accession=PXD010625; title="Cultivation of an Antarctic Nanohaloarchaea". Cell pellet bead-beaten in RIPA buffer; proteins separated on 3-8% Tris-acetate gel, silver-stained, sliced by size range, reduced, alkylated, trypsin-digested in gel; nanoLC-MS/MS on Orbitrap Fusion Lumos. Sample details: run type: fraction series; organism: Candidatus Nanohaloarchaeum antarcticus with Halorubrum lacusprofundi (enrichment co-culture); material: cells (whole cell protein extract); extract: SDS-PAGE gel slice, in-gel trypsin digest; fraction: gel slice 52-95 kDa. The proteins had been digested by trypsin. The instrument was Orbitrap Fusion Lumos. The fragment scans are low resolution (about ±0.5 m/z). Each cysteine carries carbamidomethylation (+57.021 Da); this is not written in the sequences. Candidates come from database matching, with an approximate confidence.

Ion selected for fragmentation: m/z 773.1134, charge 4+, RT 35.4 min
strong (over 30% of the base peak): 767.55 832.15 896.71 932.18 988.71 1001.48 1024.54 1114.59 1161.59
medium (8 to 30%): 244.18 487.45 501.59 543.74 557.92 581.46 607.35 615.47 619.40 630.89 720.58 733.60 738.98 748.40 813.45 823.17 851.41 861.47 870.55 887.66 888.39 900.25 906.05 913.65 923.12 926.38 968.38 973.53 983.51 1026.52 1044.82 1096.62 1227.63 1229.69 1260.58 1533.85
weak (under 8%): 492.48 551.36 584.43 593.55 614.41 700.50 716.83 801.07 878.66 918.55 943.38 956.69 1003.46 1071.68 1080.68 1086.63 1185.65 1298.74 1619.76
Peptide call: GMGQFEHTLIIAEEGSEVHYIEGCSAPK
Confidence: firm, 99%
Competing matches: none found
Theoretical neutral mass: 3088.4270 Da; Mass error: -0.8 ppm; Matched intensity: 72%; Residues whose order the peaks leave open: G1-T8, S16-E17, G23-A26, P27-K28
Marked peaks:
244.18 y2
619.40 y6
748.40 y7
861.47 y8
1024.54 y9
1161.59 y10
581.46 y10²⁺
1260.58 y11
630.89 y11²⁺
738.98 y13²⁺
1533.85 y14
767.55 y14²⁺
832.15 y15²⁺
896.71 y16²⁺
932.18 y17²⁺
988.71 y18²⁺
888.39 b8
1001.48 b9
501.59 b9²⁺
1114.59 b10
557.92 b10²⁺
1227.63 b11
614.41 b11²⁺
1298.74 b12
887.66 y16-H2O²⁺
923.12 y17-H2O²⁺
983.51 b9-H2O
1096.62 b10-H2O
973.53 a9
1086.63 a10